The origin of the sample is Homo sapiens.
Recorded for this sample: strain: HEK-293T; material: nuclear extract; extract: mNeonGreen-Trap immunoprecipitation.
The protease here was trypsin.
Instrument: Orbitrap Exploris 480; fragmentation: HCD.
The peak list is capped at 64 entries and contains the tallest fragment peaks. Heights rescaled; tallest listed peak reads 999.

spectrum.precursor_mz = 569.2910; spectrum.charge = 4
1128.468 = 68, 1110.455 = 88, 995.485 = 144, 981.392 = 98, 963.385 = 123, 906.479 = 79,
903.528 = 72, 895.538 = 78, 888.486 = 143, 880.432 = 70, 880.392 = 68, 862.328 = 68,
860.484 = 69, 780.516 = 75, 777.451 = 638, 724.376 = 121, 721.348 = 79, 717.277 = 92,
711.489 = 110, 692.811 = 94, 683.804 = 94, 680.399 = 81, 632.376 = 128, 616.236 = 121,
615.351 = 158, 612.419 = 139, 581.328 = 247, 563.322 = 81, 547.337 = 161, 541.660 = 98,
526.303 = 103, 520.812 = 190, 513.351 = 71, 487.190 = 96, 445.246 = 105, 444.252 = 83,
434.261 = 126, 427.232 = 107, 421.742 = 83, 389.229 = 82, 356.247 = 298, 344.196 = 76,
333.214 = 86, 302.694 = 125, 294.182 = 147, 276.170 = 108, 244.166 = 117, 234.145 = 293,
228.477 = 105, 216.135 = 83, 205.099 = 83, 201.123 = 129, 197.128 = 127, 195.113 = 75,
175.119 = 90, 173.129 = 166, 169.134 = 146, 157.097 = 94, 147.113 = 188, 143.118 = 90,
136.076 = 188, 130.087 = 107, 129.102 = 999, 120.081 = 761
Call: ISDFHETYTFKQPVFTVSK [99%]
Mods: none
Elemental formula: C107H156N24O31
Theoretical neutral mass: 2273.1368 Da
Backbone bonds with an ion: 9 of 18
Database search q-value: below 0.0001
Protein: BCL-6 corepressor (BCOR, Q6W2J9)
Matched peaks:
1128.468 = 68 <unassigned>, 1110.455 = 88 <unassigned>, 995.485 = 144 <unassigned>, 981.392 = 98 <unassigned>, 963.385 = 123 <unassigned>, 906.479 = 79 <y15(2+)>,
903.528 = 72 <unassigned>, 895.538 = 78 <unassigned>, 888.486 = 143 <y8-17>, 880.432 = 70 <unassigned>, 880.392 = 68 <unassigned>, 862.328 = 68 <unassigned>,
860.484 = 69 <unassigned>, 780.516 = 75 <unassigned>, 777.451 = 638 <y7>, 724.376 = 121 <unassigned>, 721.348 = 79 <unassigned>, 717.277 = 92 <unassigned>,
711.489 = 110 <unassigned>, 692.811 = 94 <unassigned>, 683.804 = 94 <unassigned>, 680.399 = 81 <y6>, 632.376 = 128 <unassigned>, 616.236 = 121 <unassigned>,
615.351 = 158 <unassigned>, 612.419 = 139 <unassigned>, 581.328 = 247 <y5>, 563.322 = 81 <y5-18>, 547.337 = 161 <unassigned>, 541.660 = 98 <unassigned>,
526.303 = 103 <unassigned>, 520.812 = 190 <unassigned>, 513.351 = 71 <unassigned>, 487.190 = 96 <unassigned>, 445.246 = 105 <PVFT internal>, 444.252 = 83 <y8-18(2+)>,
434.261 = 126 <y4>, 427.232 = 107 <unassigned>, 421.742 = 83 <unassigned>, 389.229 = 82 <y7(2+)>, 356.247 = 298 <unassigned>, 344.196 = 76 <PVF internal>,
333.214 = 86 <y3>, 302.694 = 125 <unassigned>, 294.182 = 147 <unassigned>, 276.170 = 108 <unassigned>, 244.166 = 117 <unassigned>, 234.145 = 293 <y2>,
228.477 = 105 <unassigned>, 216.135 = 83 <y2-18>, 205.099 = 83 <unassigned>, 201.123 = 129 <b2>, 197.128 = 127 <unassigned>, 195.113 = 75 <unassigned>,
175.119 = 90 <unassigned>, 173.129 = 166 <a2>, 169.134 = 146 <unassigned>, 157.097 = 94 <unassigned>, 147.113 = 188 <y1>, 143.118 = 90 <unassigned>,
136.076 = 188 <Imm-Y>, 130.087 = 107 <y1-17>, 129.102 = 999 <y1-18>, 120.081 = 761 <Imm-F>